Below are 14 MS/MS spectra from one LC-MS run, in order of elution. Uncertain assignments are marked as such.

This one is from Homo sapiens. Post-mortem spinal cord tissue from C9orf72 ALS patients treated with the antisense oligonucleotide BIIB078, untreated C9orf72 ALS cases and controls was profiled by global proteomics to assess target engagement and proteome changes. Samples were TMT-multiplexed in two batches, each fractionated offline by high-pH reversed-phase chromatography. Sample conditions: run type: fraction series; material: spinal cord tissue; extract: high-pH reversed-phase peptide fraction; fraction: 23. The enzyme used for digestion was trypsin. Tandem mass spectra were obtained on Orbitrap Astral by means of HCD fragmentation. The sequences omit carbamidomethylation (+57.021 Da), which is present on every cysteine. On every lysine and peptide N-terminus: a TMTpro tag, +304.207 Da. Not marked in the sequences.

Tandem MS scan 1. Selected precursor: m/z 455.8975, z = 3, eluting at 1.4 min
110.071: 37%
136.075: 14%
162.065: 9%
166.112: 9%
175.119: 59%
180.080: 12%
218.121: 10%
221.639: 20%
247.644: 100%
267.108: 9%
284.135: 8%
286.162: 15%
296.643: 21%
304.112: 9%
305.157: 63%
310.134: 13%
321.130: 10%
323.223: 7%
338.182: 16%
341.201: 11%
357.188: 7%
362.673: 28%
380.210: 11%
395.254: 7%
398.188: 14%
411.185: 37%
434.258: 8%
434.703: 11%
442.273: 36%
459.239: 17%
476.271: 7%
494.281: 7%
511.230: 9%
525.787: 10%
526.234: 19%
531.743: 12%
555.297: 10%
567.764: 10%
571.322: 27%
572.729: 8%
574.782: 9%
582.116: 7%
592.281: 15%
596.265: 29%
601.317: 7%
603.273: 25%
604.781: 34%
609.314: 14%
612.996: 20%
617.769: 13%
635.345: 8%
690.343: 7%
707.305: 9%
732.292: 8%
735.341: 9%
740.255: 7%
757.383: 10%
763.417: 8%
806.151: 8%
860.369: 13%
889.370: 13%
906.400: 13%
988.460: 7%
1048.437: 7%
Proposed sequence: HEAN(+0.98)DYRR
Probability correct: 99%
Formula: C51[13C]7H89N17[15N]2O19
Observed mass: 1364.671 Da
Fragment assignments: [(247.644, "y3++"), (305.157, "y4++"), (175.119, "y1+"), (110.071, "H immonium"), (442.273, "b1+"), (362.673, "y5++"), (571.322, "b2+"), (296.643, "y4-NH3++"), (221.639, "b1++"), (286.162, "b2++"), (592.281, "y4-NH3+"), (609.314, "y4+"), (136.075, "Y immonium"), (398.188, "y6++"), (906.400, "y7-H2O+"), (757.383, "b4+"), (166.112, "y2++"), (707.305, "y5-NH3+"), (476.271, "y3-H2O+"), (494.281, "y3+")]

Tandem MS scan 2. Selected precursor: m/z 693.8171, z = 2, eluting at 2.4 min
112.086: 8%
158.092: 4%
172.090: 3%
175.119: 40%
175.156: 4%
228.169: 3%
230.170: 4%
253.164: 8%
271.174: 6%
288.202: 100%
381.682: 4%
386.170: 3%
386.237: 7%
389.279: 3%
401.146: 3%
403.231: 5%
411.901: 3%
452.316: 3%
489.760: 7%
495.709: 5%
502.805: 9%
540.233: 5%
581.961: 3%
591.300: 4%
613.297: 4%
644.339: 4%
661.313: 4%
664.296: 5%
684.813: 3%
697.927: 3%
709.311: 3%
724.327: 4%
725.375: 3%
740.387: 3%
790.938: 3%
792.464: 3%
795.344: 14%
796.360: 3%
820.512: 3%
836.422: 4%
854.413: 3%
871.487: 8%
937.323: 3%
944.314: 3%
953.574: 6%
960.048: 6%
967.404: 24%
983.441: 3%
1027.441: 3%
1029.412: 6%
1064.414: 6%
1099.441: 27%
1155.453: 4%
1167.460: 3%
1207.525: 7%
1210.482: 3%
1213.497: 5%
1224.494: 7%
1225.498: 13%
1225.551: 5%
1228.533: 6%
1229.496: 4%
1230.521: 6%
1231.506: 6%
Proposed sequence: DGDCTMDIR
Probability correct: 98%
Formula: C48[13C]7H92N14[15N]2O21S2
Observed mass: 1385.620 Da
Fragment assignments: [(288.202, "y2+"), (175.119, "y1+"), (1099.441, "b7+"), (967.404, "y8+"), (795.344, "y6+"), (112.086, "R-NH3 immonium"), (271.174, "y2-NH3+"), (403.231, "y3+"), (158.092, "y1-NH3+"), (684.813, "precursor-H2O++")]

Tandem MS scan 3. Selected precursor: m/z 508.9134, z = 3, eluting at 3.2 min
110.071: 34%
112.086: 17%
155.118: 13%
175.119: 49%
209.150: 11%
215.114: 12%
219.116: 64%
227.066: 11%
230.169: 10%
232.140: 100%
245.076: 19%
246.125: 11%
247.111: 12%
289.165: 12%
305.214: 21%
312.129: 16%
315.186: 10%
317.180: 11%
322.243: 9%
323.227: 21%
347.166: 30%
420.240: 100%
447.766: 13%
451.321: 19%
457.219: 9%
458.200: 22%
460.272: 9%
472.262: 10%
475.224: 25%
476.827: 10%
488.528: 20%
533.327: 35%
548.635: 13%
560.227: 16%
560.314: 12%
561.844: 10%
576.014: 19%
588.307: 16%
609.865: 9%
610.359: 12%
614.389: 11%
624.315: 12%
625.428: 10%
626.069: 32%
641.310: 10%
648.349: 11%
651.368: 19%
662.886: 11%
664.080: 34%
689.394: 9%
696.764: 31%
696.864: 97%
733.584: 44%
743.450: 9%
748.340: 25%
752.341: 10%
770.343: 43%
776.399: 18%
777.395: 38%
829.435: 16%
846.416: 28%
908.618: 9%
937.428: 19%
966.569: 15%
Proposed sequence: DIDECLQN(+0.98)GR
Probability correct: 99%
Formula: C55[13C]7H102N16[15N]2O24S
Observed mass: 1523.718 Da
Fragment assignments: [(232.140, "y2+"), (420.240, "b1+"), (175.119, "y1+"), (777.395, "b4+"), (533.327, "b2+"), (347.166, "y3+"), (748.340, "y6+"), (475.224, "y4+"), (458.200, "y4-NH3+"), (305.214, "intact tag"), (937.428, "b5+"), (112.086, "R-NH3 immonium"), (588.307, "y5+"), (215.114, "y2-NH3+"), (648.349, "b3+")]

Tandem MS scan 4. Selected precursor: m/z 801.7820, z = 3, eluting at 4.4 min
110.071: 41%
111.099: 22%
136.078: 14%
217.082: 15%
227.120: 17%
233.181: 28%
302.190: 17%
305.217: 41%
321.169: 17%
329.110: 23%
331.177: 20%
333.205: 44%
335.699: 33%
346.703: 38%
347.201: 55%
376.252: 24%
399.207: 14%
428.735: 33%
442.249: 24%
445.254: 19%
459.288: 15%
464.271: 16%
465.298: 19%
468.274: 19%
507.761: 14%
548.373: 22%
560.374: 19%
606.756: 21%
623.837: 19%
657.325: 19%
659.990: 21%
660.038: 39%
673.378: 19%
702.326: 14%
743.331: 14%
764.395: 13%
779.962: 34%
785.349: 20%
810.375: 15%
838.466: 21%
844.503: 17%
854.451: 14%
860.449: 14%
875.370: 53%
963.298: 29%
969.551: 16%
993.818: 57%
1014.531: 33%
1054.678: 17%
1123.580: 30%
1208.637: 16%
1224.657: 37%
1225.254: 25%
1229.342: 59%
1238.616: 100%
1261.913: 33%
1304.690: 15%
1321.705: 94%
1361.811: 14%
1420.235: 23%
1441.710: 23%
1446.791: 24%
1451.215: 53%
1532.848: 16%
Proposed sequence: PGPHYLLPPIHEVIHSHR
Probability correct: 85%
Formula: C106[13C]7H172N30[15N]2O26
Observed mass: 2402.324 Da
Fragment assignments: [(1321.705, "y11+"), (347.201, "b4++"), (110.071, "H immonium"), (1224.657, "y10+"), (428.735, "b5++"), (1014.531, "y8+"), (838.466, "b5-H2O+"), (445.254, "internal-PPIH"), (969.551, "b6+"), (459.288, "b2+"), (1304.690, "y11-NH3+"), (136.078, "Y immonium"), (507.761, "y8++"), (860.449, "y7-NH3+"), (399.207, "y3+")]

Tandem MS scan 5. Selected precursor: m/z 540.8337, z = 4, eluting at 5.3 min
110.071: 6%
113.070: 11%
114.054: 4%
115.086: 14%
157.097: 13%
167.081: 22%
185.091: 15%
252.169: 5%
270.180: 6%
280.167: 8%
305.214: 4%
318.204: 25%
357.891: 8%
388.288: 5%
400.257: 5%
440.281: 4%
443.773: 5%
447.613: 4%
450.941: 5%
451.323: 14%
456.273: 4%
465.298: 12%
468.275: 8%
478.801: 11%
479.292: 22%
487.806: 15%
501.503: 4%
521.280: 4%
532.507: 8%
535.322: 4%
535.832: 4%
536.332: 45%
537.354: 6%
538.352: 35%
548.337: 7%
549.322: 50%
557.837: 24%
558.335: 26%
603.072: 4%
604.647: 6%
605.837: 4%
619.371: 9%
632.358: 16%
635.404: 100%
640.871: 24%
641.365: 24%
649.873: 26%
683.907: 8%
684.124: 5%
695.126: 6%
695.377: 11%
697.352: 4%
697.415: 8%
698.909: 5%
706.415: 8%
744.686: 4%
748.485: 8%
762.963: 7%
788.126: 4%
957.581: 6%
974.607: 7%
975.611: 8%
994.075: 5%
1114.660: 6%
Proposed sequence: RPAVASARPSILPSK isolated at M+2
Probability correct: 90%
Formula: C84[13C]14H170N24[15N]4O25
Observed mass: 2159.306 Da (M+2 peak)
Fragment assignments: [(635.404, "y3+"), (538.352, "y2+"), (318.204, "y3++"), (640.871, "b10-NH3++"), (479.292, "b7++"), (451.323, "y1+"), (697.415, "b11-NH3++"), (748.485, "y4+"), (548.337, "b8-H2O++"), (957.581, "b7+"), (400.257, "b5++"), (443.773, "b6++"), (305.214, "intact tag"), (535.832, "precursor-H2O++++")]

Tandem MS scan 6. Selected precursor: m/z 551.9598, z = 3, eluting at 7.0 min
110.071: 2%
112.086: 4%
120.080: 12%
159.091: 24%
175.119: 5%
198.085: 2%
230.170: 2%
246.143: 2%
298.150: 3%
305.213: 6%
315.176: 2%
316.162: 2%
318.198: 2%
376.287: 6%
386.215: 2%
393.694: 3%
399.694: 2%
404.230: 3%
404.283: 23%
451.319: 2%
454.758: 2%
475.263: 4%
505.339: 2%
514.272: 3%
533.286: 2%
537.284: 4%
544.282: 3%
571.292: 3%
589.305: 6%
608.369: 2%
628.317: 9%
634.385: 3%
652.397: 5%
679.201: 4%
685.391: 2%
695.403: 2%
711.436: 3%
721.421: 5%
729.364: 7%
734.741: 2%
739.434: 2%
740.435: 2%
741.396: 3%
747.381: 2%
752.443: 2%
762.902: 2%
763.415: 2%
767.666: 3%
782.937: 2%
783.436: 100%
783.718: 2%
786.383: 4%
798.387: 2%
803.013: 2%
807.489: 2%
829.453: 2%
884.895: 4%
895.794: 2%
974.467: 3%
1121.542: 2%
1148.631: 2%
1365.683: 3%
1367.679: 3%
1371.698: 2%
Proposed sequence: no confident match
Observed mass: 1652.858 Da

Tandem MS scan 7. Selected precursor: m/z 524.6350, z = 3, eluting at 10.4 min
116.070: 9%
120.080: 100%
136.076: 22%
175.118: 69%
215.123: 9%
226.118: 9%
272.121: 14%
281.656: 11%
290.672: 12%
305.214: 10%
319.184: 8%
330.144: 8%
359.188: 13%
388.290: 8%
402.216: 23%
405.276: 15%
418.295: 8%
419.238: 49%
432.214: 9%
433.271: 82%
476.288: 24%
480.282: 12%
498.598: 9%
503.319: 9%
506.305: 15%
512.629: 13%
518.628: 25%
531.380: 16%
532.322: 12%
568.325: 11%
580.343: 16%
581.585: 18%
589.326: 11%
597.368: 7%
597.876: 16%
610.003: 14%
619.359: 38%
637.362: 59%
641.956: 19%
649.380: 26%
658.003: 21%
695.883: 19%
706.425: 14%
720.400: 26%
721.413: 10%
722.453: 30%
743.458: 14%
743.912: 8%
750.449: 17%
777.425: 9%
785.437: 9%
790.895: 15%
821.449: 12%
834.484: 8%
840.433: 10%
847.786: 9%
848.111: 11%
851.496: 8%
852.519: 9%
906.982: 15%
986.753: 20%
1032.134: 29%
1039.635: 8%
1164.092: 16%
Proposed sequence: QFGLTTSIPFR isolated at M+1
Probability correct: 99%
Formula: C67[13C]7H116N16[15N]2O19
Observed mass: 1570.883 Da (M+1 peak)
Fragment assignments: [(120.080, "F immonium"), (433.271, "b1+"), (175.118, "y1+"), (637.362, "b3+"), (419.238, "y3+"), (619.359, "y5+"), (722.453, "a4+"), (720.400, "y6+"), (518.628, "precursor-NH3+++"), (402.216, "y3-NH3+"), (750.449, "b4+"), (580.343, "b2+"), (405.276, "a1+"), (821.449, "y7+"), (532.322, "y4+"), (305.214, "intact tag"), (851.496, "b5+")]

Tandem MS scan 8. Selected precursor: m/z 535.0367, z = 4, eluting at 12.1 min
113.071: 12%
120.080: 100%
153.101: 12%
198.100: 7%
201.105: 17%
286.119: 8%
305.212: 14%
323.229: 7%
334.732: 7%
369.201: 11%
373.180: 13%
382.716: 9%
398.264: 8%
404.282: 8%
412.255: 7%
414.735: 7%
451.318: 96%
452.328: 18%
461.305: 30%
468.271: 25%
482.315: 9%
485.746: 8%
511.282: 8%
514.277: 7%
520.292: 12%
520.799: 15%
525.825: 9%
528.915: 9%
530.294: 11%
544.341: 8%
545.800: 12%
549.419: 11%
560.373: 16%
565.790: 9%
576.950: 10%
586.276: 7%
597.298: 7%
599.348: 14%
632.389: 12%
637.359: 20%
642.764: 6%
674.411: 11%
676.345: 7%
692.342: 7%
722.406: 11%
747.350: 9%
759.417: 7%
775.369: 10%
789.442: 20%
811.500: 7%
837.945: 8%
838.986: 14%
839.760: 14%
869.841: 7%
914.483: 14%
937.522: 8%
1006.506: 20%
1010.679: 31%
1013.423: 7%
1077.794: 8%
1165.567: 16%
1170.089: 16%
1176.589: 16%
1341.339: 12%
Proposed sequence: VGVNDFCPMGFGVK isolated at M+2
Probability correct: 99%
Formula: C84[13C]14H153N19[15N]4O25S2
Observed mass: 2136.118 Da (M+2 peak)
Fragment assignments: [(120.080, "F immonium"), (451.318, "y1+"), (461.305, "b2+"), (789.442, "b5+"), (560.373, "b3+"), (520.799, "y7++ M+1"), (305.212, "intact tag"), (520.292, "y7++"), (674.411, "b4+"), (286.119, "internal-PMG"), (404.282, "b1+"), (811.500, "y5+")]

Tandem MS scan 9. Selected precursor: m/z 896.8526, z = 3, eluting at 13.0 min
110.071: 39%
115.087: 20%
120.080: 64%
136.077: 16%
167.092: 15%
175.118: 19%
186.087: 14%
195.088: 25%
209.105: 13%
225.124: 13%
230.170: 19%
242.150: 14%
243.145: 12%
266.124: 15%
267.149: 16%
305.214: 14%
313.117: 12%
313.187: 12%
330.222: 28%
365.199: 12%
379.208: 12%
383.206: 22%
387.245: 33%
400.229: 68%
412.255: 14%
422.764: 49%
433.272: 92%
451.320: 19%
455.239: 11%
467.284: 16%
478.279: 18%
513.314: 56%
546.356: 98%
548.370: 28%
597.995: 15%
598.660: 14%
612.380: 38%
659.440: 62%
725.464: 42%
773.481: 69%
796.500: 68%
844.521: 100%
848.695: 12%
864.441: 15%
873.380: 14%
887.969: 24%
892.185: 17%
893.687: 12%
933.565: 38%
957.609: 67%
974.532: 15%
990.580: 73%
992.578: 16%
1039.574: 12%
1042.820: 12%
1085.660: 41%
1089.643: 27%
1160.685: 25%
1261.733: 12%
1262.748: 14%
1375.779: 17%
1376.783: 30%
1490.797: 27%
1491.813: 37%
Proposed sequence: QLINALQIN(+0.98)NTAVGHALVLPAGR
Probability correct: 70%
Close rivals: QLINALQINN(+0.98)TAVGHALVLPAGR (20%)
Observed mass: 2687.536 Da
Fragment assignments for the first candidate: [(844.521, "b5+"), (546.356, "b2+"), (433.272, "b1+"), (990.580, "y10+"), (773.481, "b4+"), (796.500, "y8+"), (400.229, "y4+"), (957.609, "b6+"), (659.440, "b3+"), (513.314, "y5+"), (725.464, "y7+"), (1085.660, "b7+"), (110.071, "H immonium"), (612.380, "y6+"), (933.565, "y9+"), (1491.813, "y15+ M+1"), (1490.797, "y15+"), (1089.643, "y11+"), (195.088, "internal-GH"), (1160.685, "y12+"), (383.206, "y4-NH3+"), (175.118, "y1+"), (1375.779, "y14+"), (467.284, "y9++"), (266.124, "internal-GHA"), (167.092, "internal-GH-CO"), (186.087, "internal-NA"), (305.214, "intact tag"), (412.255, "internal-LINA"), (242.150, "internal-LQ"), (1261.733, "y13+"), (313.187, "internal-ALQ"), (379.208, "internal-GHAL")]

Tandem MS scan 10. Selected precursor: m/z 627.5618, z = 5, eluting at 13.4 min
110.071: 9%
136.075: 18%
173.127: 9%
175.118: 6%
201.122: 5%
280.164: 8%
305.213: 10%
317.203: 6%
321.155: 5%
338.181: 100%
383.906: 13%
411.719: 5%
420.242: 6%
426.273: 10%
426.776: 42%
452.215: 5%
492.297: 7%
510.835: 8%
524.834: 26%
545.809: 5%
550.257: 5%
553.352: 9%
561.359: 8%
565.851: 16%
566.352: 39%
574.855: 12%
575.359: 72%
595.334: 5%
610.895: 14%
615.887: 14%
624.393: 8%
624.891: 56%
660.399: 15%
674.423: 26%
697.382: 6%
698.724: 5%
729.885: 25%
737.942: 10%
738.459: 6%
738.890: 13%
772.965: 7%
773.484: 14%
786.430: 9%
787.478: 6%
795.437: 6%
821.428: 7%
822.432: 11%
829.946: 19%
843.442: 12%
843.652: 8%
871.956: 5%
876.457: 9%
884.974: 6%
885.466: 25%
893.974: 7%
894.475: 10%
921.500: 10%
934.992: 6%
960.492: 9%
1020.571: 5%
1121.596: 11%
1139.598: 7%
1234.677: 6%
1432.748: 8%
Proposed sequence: unknown
Observed mass: 3132.773 Da

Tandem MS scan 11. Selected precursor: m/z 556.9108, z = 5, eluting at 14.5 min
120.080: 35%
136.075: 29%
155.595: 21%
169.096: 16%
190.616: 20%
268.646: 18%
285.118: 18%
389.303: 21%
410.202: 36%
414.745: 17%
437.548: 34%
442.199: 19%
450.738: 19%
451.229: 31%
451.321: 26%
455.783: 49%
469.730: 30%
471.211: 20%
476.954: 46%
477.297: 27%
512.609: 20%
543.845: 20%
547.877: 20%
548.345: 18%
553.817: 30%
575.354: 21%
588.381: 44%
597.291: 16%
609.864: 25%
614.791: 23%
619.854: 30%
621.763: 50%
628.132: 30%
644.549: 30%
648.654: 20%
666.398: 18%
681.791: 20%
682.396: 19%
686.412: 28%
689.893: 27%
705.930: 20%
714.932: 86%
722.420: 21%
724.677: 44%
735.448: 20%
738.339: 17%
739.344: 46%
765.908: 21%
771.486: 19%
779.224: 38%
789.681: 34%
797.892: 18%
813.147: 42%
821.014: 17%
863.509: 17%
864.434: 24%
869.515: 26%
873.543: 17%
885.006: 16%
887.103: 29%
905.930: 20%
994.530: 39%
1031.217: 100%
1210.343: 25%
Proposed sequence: ACDSVTSNVLPLLLEQFHK isolated at M+1
Probability correct: 98%
Formula: C112[13C]14H205N27[15N]4O36S
Observed mass: 2779.518 Da (M+1 peak)
Fragment assignments: [(714.932, "y9++"), (739.344, "b4+ M+1"), (476.954, "y9+++"), (588.381, "y2+"), (120.080, "F immonium"), (451.321, "y1+"), (869.515, "y12-NH3++"), (609.864, "y7++"), (735.448, "y3+"), (705.930, "y9-H2O++"), (666.398, "y8++"), (821.014, "y11++"), (738.339, "b4+"), (863.509, "y4+")]

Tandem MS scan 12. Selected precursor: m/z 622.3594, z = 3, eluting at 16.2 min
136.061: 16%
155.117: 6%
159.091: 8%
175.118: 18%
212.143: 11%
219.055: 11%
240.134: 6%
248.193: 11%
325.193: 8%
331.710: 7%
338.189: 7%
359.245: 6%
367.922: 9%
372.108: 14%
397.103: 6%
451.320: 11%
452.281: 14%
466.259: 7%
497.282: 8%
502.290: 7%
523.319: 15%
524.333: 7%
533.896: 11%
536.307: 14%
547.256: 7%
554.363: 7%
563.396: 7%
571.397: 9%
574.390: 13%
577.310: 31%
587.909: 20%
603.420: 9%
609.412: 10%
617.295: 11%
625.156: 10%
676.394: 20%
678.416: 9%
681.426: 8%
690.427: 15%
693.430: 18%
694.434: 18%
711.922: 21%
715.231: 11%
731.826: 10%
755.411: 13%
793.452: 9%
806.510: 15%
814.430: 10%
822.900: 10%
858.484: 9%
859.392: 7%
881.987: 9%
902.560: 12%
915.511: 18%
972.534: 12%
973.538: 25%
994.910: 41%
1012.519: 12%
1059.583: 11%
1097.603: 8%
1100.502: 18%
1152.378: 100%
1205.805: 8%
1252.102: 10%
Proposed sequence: FALGLSGGS(-18.01)LVSMLAR
Probability correct: 85%
Formula: C78[13C]7H142N20[15N]2O22S
Observed mass: 1864.056 Da
Fragment assignments: [(577.310, "y5+"), (676.394, "y6+"), (693.430, "b4+"), (915.511, "y9+"), (175.118, "y1+"), (806.510, "b5+"), (523.319, "b2+"), (452.281, "b1+"), (972.534, "y10+"), (858.484, "y8+"), (240.134, "internal-GS(-18.01)L"), (359.245, "y3+")]

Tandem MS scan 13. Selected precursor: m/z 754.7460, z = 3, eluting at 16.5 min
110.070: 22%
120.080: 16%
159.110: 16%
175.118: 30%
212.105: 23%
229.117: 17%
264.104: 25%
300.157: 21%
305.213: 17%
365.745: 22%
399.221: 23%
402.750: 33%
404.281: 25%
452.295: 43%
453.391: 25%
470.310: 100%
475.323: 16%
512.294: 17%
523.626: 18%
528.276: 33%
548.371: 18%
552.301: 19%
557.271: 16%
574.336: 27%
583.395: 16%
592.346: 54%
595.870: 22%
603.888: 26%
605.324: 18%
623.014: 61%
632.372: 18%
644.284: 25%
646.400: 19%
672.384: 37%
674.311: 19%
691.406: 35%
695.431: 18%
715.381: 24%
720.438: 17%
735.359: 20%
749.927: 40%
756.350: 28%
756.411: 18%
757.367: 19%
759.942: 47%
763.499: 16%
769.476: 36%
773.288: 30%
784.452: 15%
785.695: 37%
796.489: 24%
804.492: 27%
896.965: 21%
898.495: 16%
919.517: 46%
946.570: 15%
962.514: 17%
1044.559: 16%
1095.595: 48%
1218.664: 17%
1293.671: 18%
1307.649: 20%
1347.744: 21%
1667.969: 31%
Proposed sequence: WTVLDAIDQM(+15.99)WLPVVR
Probability correct: 99%
Formula: C99[13C]7H165N23[15N]2O27S
Observed mass: 2261.216 Da
Fragment assignments: [(470.310, "y4+"), (592.346, "b2+"), (1095.595, "y9-CH4SO+"), (919.517, "b5+"), (452.295, "y4-H2O+"), (769.476, "y6+"), (691.406, "b3+"), (175.118, "y1+"), (804.492, "b4+"), (574.336, "b2-H2O+"), (399.221, "internal-VLDA"), (300.157, "internal-LDA"), (1218.664, "b8+"), (305.213, "intact tag"), (583.395, "y5+"), (1044.559, "y8+")]

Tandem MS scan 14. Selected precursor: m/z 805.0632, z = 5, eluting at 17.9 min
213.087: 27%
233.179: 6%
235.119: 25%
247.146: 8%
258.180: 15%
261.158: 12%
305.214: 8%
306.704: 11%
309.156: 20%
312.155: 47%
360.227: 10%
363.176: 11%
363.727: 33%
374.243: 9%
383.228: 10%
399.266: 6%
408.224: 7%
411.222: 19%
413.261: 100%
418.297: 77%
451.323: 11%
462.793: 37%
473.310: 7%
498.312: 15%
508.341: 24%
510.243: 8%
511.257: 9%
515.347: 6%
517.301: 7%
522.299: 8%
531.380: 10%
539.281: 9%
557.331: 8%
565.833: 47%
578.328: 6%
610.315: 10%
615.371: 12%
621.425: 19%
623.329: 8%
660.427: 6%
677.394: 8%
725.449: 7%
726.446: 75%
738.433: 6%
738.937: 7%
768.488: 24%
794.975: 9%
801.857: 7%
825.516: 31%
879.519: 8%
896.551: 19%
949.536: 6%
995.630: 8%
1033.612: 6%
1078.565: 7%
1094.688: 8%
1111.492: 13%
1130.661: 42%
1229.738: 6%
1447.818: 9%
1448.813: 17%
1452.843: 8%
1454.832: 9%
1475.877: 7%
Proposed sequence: LPPNVVAVPDVVQAAEDADILIFVVPHQFIGK isolated at M+2
Probability correct: 99%
Formula: C176[13C]14H302N40[15N]4O50
Observed mass: 4020.280 Da (M+2 peak)
Fragment assignments: [(418.297, "b1+"), (726.446, "b4+"), (312.155, "internal-VPD"), (565.833, "y7++"), (1130.661, "y7+"), (825.516, "b5+"), (213.087, "internal-PD"), (235.119, "internal-PH"), (768.488, "y4+"), (508.341, "y2+"), (309.156, "internal-PPN"), (896.551, "y5+"), (621.425, "y3+"), (411.222, "internal-VPDV"), (261.158, "internal-IF"), (615.371, "y8++"), (451.323, "y1+"), (363.176, "internal-PHQ"), (610.315, "internal-PDVVQA"), (360.227, "internal-IFV"), (539.281, "internal-PDVVQ"), (794.975, "y11++"), (374.243, "internal-LIF"), (623.329, "internal-PHQFI"), (510.243, "internal-PHQF"), (1094.688, "b8+"), (247.146, "internal-FV"), (995.630, "b7+"), (557.331, "y7-NH3++"), (879.519, "y5-NH3+"), (305.214, "intact tag"), (473.310, "internal-LIFV"), (738.937, "y10++ M+1"), (408.224, "internal-PPNV"), (1475.877, "y10+"), (517.301, "y6++"), (578.328, "internal-PPNVVA"), (738.433, "y10++"), (515.347, "b2+"), (1229.738, "y8+"), (1033.612, "y6+")]